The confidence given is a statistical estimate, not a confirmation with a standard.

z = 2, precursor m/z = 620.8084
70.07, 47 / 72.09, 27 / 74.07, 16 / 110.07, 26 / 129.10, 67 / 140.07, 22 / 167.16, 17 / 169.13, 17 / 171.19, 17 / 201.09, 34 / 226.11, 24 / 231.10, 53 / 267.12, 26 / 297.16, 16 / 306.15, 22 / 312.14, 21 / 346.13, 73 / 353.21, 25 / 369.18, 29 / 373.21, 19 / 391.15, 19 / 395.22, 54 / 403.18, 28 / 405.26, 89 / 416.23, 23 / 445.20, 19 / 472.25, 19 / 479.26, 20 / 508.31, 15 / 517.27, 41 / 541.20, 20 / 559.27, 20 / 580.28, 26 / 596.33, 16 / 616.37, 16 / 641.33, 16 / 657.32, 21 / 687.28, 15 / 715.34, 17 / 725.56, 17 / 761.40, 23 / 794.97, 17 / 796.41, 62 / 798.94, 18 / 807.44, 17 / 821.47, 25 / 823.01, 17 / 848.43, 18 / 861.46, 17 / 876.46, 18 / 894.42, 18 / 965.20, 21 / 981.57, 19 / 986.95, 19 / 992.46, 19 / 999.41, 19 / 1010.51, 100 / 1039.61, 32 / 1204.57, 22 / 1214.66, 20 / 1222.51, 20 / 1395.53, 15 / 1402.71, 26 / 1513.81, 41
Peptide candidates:
1. TEDVNSSIKTF - 90%
Mods: none
Taxon: Homo sapiens
Order not fixed by the main ion series: T1-E2, N5-S7, K9-F11
Identified fragments:
m/z 231.10: b_2
m/z 346.13: b_3
m/z 395.22: y_3
m/z 445.20: b_4
m/z 508.31: y_4
m/z 796.41: y_7
m/z 1010.51: y_9

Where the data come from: The material is from Homo sapiens. The study asks whether the peptide-editing chaperone tapasin focuses the MHC class I peptide repertoire toward high-affinity ligands. MHC class I peptides were eluted from 721.220 cells engineered to express tapasin and one of three closely related allomorphs: HLA-B*44:02 (tapasin dependent), HLA-B*44:05 (tapasin independent) or HLA-B*44:05 W147A (tapasin dependent). The peptides of each line were fractionated into pools and analysed by mass spectrometry. Sample conditions: strain: LCL 721.220; material: B-lymphoblast cell line; genotype: HLA-B*44:02 with tapasin; extract: MHC class I immunoaffinity purified peptides, acid eluted; fraction: 3. Enzyme field: none; sample not digested. Acquisition was done on TripleTOF 5600.